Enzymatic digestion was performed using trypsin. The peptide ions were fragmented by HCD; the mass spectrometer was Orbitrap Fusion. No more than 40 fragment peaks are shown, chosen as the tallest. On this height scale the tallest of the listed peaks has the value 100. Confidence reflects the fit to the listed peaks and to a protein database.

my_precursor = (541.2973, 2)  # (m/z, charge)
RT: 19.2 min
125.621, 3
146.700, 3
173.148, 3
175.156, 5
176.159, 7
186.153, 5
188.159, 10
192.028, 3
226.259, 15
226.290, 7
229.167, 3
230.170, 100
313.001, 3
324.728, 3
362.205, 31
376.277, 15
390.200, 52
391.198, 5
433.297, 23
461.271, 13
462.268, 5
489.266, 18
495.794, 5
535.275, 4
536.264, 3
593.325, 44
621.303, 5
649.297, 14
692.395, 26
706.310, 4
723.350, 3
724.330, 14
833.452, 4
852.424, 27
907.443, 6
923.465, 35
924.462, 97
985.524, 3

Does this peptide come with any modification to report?
The answer is yes: a TMT 6/10/11-plex tag on the N-terminus and a TMT 6/10/11-plex tag on K7.

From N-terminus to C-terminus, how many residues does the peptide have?
Peptide length = 7 residues.

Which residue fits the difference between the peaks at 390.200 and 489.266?
The gap comes to 99.066. The residue that fits is valine (V), residue mass 99.068.

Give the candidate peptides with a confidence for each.
* [TMT6plex]-CGVCGGK[TMT6plex], 0.85
* another sequence or form, 0.15

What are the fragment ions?
intact tag (230.170); b2 (390.200); y4 (593.325); a2 (362.205); y5 (692.395); y2 (433.297); b3 (489.266); y1 (376.277); b5 (649.297); a3 (461.271); a5 (621.303); b6 (706.310)

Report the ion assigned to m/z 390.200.
At m/z 390.200 the ion is b2, which denotes the first 2 residues (CG), charge 1+.

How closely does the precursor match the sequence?
The deviation from the calculated m/z of 541.2986 is -2.3 ppm.